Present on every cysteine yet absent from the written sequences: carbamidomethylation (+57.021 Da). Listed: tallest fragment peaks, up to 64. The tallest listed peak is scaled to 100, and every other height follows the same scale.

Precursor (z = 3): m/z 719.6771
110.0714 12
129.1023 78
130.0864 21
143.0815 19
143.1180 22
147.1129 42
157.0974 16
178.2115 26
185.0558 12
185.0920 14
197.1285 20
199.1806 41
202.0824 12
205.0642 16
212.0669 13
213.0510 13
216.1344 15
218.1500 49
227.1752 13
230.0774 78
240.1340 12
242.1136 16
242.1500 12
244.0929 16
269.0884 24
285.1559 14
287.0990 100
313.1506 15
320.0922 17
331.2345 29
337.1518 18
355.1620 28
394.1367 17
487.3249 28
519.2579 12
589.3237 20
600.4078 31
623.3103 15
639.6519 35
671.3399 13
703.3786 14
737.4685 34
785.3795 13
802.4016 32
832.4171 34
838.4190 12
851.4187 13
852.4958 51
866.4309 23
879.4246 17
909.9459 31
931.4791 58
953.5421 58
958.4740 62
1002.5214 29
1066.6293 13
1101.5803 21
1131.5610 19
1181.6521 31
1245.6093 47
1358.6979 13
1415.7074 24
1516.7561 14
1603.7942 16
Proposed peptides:
* DNGIGM(+15.99)DEQDLTN(+0.98)HLGVIAK	very high
Mods: oxidation on M6 and deamidation on N13 | Molecular formula: C89H145N25O35S | Precursor error: +1.8 ppm | Matched intensity: 45%
Assigned peaks: y1 at 147.1129; y2 at 218.1500; y3 at 331.2345; y5 at 487.3249; y6 at 600.4078; y7 at 737.4685; y8 at 852.4958; y9 at 953.5421; y10 at 1066.6293; y11 at 1181.6521; y16^2 at 879.4246; b2 at 230.0774; b3 at 287.0990; y1-18 at 129.1023; y1-17 at 130.0864; b2-18 at 212.0669; b2-17 at 213.0510; b3-18 at 269.0884; a2 at 202.0824; internal NGI at 285.1559; internal GM(+15.99)D at 320.0922; imm(H) at 110.0714

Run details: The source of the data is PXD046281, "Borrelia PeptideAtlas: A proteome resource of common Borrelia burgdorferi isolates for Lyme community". Species: Borreliella burgdorferi. The sample: run type: fraction series; strain: B31-5A4; extract: total proteome, high pH reversed-phase fractionation; fraction: fraction 10.